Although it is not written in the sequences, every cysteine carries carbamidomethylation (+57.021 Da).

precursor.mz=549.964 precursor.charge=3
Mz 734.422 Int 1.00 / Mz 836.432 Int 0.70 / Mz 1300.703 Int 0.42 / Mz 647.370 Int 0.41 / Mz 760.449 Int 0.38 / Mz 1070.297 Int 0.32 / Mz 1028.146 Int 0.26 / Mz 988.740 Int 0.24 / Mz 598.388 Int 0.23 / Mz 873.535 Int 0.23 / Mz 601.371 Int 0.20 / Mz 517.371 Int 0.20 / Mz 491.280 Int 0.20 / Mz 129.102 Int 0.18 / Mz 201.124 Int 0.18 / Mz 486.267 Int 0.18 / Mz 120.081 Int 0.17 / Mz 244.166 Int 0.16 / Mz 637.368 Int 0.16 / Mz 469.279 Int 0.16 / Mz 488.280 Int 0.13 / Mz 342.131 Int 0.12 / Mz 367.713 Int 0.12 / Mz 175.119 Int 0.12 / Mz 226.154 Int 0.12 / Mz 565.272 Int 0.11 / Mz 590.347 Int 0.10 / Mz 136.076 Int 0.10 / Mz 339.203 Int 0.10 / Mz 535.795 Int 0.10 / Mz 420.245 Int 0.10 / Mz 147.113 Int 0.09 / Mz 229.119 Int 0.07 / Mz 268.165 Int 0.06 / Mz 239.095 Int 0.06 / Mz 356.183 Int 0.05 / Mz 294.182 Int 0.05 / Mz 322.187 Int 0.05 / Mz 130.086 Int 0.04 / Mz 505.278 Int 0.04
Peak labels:
  120.081 immonium F
  129.102 y1-H2O
  130.086 y1-NH3
  147.113 y1
  201.124 b2
  226.154 y2-H2O
  244.166 y2
  342.131 int(PDE)
  367.713 y8²⁺
  469.279 y5
  637.368 y7
  734.422 y8
  1300.703 y13
Call: SLFPDEPKPPAPGAPK, 90%
Formula: C77H118N18O22; Matched intensity: 38%; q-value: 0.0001; Source protein: Zeta-carotene desaturase (CHLRE_07g314150v5, A8I647); Species: Chlamydomonas reinhardtii; Measured neutral mass: 1646.870 Da

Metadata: Biological source: Chlamydomonas reinhardtii. Sample details: material: cells, membrane-enriched pellet; treatment: control (UV-B blocked); time: 16 h; medium: High Salt Medium. Digestion of the proteins employed trypsin. Which instrument? Q Exactive HF.